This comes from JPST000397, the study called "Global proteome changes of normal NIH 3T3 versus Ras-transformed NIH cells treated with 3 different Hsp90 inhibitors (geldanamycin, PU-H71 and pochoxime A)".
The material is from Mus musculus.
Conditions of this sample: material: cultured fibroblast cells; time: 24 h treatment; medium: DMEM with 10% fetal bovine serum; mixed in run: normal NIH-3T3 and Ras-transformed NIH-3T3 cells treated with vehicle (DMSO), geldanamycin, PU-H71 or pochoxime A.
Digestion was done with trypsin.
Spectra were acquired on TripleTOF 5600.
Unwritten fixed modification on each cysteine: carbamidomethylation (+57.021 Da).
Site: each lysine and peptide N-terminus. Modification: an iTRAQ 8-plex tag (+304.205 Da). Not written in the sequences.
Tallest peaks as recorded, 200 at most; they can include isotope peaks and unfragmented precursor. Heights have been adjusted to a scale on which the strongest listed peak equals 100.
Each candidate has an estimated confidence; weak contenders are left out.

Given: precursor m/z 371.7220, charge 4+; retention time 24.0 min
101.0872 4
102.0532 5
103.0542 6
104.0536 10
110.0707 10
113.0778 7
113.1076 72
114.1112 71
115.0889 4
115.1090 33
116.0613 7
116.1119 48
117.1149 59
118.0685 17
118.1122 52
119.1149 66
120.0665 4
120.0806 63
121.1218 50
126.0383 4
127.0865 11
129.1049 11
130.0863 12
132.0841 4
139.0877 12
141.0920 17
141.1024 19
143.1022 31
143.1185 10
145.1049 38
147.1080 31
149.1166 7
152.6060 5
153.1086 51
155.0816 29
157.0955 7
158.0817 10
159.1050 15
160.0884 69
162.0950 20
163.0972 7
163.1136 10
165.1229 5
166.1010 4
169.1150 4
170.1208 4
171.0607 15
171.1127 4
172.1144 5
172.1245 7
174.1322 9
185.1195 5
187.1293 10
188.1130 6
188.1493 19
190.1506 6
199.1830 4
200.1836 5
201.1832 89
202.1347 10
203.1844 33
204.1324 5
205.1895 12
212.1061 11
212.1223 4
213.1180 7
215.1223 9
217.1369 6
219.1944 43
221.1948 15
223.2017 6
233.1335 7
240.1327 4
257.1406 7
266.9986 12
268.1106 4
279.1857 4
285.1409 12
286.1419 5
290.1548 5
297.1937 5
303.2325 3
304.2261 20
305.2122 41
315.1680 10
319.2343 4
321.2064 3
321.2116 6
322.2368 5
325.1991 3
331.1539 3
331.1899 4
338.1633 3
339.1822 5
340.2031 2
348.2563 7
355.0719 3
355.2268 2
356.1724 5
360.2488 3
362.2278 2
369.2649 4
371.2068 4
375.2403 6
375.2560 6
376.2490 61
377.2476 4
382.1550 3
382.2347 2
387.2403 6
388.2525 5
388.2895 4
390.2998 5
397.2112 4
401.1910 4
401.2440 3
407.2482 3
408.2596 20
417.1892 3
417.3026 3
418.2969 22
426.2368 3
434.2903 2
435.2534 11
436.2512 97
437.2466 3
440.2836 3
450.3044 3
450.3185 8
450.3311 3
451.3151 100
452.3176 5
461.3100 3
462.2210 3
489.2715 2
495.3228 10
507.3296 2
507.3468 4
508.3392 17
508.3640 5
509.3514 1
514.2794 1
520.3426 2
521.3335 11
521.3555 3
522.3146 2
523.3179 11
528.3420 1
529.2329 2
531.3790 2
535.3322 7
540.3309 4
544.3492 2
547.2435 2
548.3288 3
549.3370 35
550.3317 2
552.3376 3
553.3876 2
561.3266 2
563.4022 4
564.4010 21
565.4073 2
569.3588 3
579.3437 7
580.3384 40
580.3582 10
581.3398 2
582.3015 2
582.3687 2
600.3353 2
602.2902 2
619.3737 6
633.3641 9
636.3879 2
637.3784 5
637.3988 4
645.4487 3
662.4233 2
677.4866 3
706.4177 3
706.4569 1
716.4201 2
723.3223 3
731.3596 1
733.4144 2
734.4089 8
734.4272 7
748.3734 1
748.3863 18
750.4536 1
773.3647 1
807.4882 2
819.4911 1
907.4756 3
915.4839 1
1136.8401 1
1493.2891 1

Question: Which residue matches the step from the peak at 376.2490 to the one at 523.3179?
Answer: The peaks are 147.0689 apart, matching phenylalanine (F) with residue mass 147.0684.

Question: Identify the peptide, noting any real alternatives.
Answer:
- AFGPGIEGK [0.99]

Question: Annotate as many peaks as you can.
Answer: 451.3151 is y1, 113.1076 is reporter, 114.1112 is reporter, 119.1149 is reporter, 376.2490 is b1, 117.1149 is reporter, 118.1122 is reporter, 121.1218 is reporter, 116.1119 is reporter, 305.2122 is cleaved tag, 580.3384 is b3, 115.1090 is reporter, 508.3392 is y2, 523.3179 is b2, 495.3228 is a2, 734.4089 is b5, 348.2563 is a1, 619.3737 is y3-H2O, 637.3784 is y3, 102.0532 is E immonium, 452.3176 is y1+i, 552.3376 is a3, 706.4177 is a5, 434.2903 is y1-NH3, 807.4882 is y5, 581.3398 is b3+i

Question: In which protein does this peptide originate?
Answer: Filamin-B (Flnb, Q80X90), residues 1233 to 1241.

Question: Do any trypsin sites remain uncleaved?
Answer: Count: 0.

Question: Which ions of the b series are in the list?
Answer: b1, b2, b3 and b5.